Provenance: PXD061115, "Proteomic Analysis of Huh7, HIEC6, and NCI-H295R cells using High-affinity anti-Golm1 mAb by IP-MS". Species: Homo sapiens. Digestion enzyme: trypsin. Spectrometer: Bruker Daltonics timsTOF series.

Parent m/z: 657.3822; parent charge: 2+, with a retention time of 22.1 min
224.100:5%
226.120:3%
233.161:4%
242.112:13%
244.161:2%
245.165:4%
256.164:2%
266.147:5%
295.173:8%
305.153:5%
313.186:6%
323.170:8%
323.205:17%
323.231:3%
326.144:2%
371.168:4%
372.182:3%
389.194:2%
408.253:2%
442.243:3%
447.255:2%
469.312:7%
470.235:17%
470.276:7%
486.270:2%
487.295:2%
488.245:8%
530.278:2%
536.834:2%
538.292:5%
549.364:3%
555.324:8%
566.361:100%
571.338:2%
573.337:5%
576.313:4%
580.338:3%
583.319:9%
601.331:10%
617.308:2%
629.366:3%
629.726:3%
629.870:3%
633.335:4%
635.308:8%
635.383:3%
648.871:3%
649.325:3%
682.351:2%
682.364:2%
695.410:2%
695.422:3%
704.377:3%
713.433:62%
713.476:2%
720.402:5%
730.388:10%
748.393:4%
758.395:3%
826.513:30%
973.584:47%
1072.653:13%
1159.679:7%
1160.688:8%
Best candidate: GPSVFIFPPKPK
Conf.: 0.50
Alternatives: GPSVFLFPPKPK 0.50
The I/L forms fit the peaks equally well.
Precursor neutral mass: 1312.750 Da
What each peak is for the first candidate: 244.161 (y2), 469.312 (y4), 566.361 (y5), 713.433 (y6), 826.513 (y7), 973.584 (y8), 487.295 (y8++), 1072.653 (y9), 536.834 (y9++), 1159.679 (y10), 580.338 (y10++), 242.112 (b3), 488.245 (b5), 601.331 (b6), 748.393 (b7), 571.338 (y10-H2O++), 224.100 (b3-H2O), 323.170 (b4-H2O), 470.235 (b5-H2O), 583.319 (b6-H2O), 730.388 (b7-H2O), 573.337 (a6), 720.402 (a7), 648.871 (parent-NH3++), 323.205 (int. PPK), 447.255 (int. SVFI), 470.276 (int. FPPK), 1160.688 (y10 isotope)